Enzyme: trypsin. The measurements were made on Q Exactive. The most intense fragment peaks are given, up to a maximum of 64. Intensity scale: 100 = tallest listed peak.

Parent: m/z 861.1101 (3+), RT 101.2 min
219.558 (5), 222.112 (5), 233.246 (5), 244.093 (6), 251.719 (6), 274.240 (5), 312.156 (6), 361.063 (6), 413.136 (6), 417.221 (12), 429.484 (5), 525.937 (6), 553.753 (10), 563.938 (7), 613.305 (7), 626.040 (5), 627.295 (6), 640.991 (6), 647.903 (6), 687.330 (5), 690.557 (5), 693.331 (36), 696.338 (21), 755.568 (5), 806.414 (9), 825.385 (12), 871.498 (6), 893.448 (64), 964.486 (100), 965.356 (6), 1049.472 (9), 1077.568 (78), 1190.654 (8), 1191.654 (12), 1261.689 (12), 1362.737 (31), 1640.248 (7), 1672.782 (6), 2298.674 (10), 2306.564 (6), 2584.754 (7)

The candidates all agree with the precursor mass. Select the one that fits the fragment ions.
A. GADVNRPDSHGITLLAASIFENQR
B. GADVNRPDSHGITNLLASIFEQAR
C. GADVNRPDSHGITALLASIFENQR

C (GADVNRPDSHGITALLASIFENQR). Number of matched b and y ions: 12 for A, 7 for B and 15 for C.

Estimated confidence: 0.99
What each peak is: 244.09 is b3 | 417.22 is y3 | 553.75 is b11^2 | 613.31 is b6 | 687.33 is b14-H2O^2 | 693.33 is y5 | 696.34 is b14^2 | 806.41 is y6 | 825.39 is b8 | 893.45 is y7 | 964.49 is y8 | 1049.47 is b10 | 1077.57 is y9 | 1190.65 is y10 | 1191.65 is y10 iso1 | 1261.69 is y11 | 1362.74 is y12